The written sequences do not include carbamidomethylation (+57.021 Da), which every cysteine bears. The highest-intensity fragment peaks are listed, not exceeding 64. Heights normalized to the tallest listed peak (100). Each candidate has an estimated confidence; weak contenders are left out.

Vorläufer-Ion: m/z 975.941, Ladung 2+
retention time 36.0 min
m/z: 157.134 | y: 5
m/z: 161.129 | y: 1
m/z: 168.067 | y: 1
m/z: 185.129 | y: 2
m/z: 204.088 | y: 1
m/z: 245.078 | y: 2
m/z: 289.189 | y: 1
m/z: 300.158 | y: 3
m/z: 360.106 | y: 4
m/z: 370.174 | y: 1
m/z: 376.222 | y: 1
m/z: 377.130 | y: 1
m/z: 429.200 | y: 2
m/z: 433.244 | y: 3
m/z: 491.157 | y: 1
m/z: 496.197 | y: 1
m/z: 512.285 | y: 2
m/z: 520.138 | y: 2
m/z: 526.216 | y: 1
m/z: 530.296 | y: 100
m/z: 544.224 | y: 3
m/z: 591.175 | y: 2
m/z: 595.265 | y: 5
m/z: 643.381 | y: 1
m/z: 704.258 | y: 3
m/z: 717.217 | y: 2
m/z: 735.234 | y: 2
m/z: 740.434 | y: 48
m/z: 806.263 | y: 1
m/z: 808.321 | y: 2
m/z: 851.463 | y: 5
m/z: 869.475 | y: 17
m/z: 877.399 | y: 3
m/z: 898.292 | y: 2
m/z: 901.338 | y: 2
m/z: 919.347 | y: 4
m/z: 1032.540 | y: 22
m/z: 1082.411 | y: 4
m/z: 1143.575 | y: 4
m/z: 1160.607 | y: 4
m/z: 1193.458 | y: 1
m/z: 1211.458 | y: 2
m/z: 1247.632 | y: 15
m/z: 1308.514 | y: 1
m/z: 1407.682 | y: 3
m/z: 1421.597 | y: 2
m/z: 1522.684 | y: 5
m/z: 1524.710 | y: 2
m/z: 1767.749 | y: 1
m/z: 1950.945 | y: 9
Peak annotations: none made
Possible peptides: none found

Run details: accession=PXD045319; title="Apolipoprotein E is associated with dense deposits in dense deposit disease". Sample species: Homo sapiens. Digested with trypsin.